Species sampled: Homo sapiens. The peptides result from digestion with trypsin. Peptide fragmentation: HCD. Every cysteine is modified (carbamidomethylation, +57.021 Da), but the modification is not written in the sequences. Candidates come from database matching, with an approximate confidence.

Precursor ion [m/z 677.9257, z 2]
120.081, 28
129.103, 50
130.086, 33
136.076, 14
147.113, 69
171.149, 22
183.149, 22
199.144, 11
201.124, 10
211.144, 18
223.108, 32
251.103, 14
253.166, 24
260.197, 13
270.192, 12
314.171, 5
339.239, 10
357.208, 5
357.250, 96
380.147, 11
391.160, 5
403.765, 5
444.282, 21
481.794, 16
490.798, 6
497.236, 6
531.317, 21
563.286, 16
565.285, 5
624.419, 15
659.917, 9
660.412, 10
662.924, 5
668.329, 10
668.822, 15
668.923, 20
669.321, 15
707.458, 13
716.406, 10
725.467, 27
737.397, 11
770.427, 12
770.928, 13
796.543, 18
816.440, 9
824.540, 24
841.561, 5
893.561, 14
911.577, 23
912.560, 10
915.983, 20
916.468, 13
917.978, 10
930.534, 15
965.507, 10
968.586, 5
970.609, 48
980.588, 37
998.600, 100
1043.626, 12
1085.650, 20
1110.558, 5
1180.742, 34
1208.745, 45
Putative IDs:
  LRLAGLTVSSPLK 99%
PTMs: none; Theoretical neutral mass: 1353.8344 Da; Precursor error: +1.8 ppm; Intensity explained: 65%; Bond coverage: 8 of 12; Taxon: Homo sapiens; Order not fixed by the main ion series: L1-R2, L3-L6
Matched peaks: {"y1-H2O+": 129.103, "y1-NH3+": 130.086, "y1+": 147.113, "internal PL-CO": 183.149, "internal TV": 201.124, "internal PL": 211.144, "b2-NH3+": 253.166, "y2+": 260.197, "b2+": 270.192, "y3-H2O+": 339.239, "y3+": 357.250, "b8-H2O++": 403.765, "y4+": 444.282, "b10-H2O++": 490.798, "y5+": 531.317, "b6+": 624.419, "parent-H2O++": 668.923, "b7-H2O+": 707.458, "b7+": 725.467, "a8+": 796.543, "b8+": 824.540, "b9-H2O+": 893.561, "a10+": 970.609, "b10-H2O+": 980.588, "b10+": 998.600, "y11+": 1085.650, "a12+": 1180.742, "b12+": 1208.745}